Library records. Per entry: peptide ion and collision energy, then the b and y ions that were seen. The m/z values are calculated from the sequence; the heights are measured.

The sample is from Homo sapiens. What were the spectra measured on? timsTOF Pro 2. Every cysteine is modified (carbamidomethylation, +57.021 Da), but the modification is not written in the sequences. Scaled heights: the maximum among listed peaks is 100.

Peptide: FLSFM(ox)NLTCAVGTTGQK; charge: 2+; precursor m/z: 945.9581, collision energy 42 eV
332.193 (100%) <y3>
433.241 (65%) <y4>
534.288 (45%) <y5>
591.310 (60%) <y6>
642.296 (53%) <b5>
690.378 (69%) <y7>
761.415 (63%) <y8>
1022.494 (51%) <y10>
1135.578 (65%) <y11>
1249.620 (22%) <y12>

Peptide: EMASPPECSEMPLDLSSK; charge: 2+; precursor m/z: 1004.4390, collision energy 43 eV
321.177 (100%) <y3>
434.261 (72%) <y4>
613.265 (45%) <b6>
742.308 (44%) <b7>
759.425 (57%) <y7>
902.338 (62%) <b8>
1019.508 (33%) <y9>
1106.540 (61%) <y10>
1249.453 (42%) <b11>
1266.570 (22%) <y11>

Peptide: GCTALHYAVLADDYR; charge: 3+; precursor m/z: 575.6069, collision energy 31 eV
338.182 (82%) <y2>
639.273 (61%) <y5>
752.357 (9%) <y6>
754.381 (94%) <y13++>
803.350 (52%) <b7>
922.463 (40%) <y8>
973.456 (52%) <b9>
1086.540 (100%) <b10>

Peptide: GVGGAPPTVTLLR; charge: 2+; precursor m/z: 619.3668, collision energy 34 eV
342.177 (39%) <b5>
401.287 (36%) <y3>
439.230 (52%) <b6>
502.335 (36%) <y4>
536.283 (22%) <b7>
601.403 (30%) <y5>
702.451 (41%) <y6>
799.504 (48%) <y7>
896.556 (100%) <y8>
967.594 (49%) <y9>
1024.615 (36%) <y10>
1081.636 (29%) <y11>

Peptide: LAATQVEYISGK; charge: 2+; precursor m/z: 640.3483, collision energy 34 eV
291.166 (81%) <y3>
404.250 (56%) <y4>
485.272 (79%) <b5>
567.314 (52%) <y5>
584.340 (34%) <b6>
696.356 (64%) <y6>
713.383 (60%) <b7>
795.425 (100%) <y7>
876.446 (39%) <b8>
923.483 (51%) <y8>
1024.531 (75%) <y9>
1095.568 (69%) <y10>

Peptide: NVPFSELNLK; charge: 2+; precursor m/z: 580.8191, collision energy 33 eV
214.119 (46%) <b2>
374.240 (98%) <y3>
458.240 (66%) <b4>
487.324 (34%) <y4>
616.366 (40%) <y5>
703.398 (90%) <y6>
850.467 (91%) <y7>
947.520 (100%) <y8>

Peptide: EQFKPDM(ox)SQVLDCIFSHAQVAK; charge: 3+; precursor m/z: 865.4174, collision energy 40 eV
258.108 (96%) <b2>
327.190 (85%) <y6++>
444.240 (31%) <y8++>
445.277 (41%) <y4>
500.782 (67%) <y9++>
516.314 (80%) <y5>
533.272 (48%) <b4>
580.798 (100%) <y10++>
653.373 (49%) <y6>
660.319 (47%) <b11++>
740.405 (60%) <y7>
744.387 (60%) <y13++>
797.847 (49%) <b13++>
854.389 (50%) <b14++>
887.473 (35%) <y8>
979.419 (67%) <b8>
1075.488 (48%) <b18++>
1107.478 (21%) <b9>
1160.588 (36%) <y10>
1169.072 (48%) <y20++>
1434.657 (31%) <b12>

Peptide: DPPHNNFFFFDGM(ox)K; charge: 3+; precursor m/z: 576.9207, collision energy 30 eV
338.146 (85%) <b6++>
411.680 (85%) <b7++>
447.199 (51%) <b4>
466.197 (100%) <y4>
561.242 (54%) <b5>
613.265 (69%) <y5>
675.284 (73%) <b6>
758.838 (68%) <y12++>
760.333 (80%) <y6>
822.353 (80%) <b7>
907.402 (82%) <y7>
969.421 (65%) <b8>
1116.490 (54%) <b9>

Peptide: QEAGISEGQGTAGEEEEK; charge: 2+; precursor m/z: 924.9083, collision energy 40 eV
499.251 (76%) <b5>
534.241 (72%) <y4>
586.283 (100%) <b6>
663.283 (56%) <y5>
715.326 (37%) <b7>
720.305 (71%) <y6>
772.347 (16%) <b8>
791.342 (41%) <y7>
892.389 (70%) <y8>
900.406 (85%) <b9>
949.411 (58%) <y9>
1058.475 (67%) <b11>
1350.566 (76%) <y13>

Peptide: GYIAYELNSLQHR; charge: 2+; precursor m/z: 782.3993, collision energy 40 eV
312.178 (21%) <y2>
334.176 (64%) <b3>
405.213 (42%) <b4>
440.236 (51%) <y3>
553.320 (45%) <y4>
568.277 (21%) <b5>
640.353 (31%) <y5>
697.319 (57%) <b6>
754.395 (45%) <y6>
810.403 (32%) <b7>
867.480 (44%) <y7>
996.522 (100%) <y8>
1011.478 (27%) <b9>
1124.562 (31%) <b10>
1159.585 (22%) <y9>
1230.623 (54%) <y10>

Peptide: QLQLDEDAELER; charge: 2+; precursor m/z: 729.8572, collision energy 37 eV
242.150 (28%) <b2>
304.162 (39%) <y2>
370.208 (100%) <b3>
417.246 (89%) <y3>
483.293 (44%) <b4>
546.288 (47%) <y4>
617.325 (92%) <y5>
732.352 (75%) <y6>
861.395 (59%) <y7>
976.422 (95%) <y8>
1089.506 (74%) <y9>
1217.564 (22%) <y10>

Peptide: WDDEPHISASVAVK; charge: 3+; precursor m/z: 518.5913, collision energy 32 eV
302.114 (46%) <b2>
317.218 (45%) <y3>
416.287 (25%) <y4>
456.269 (100%) <y9++>
503.319 (43%) <y5>
504.795 (49%) <y10++>
569.317 (49%) <y11++>
574.356 (42%) <y6>
626.830 (75%) <y12++>
661.388 (94%) <y7>
684.344 (29%) <y13++>
704.331 (27%) <b13++>
774.472 (33%) <y8>
780.295 (56%) <b6>
893.379 (27%) <b7>
911.531 (22%) <y9>
1008.584 (23%) <y10>
1051.448 (30%) <b9>
1308.585 (22%) <b12>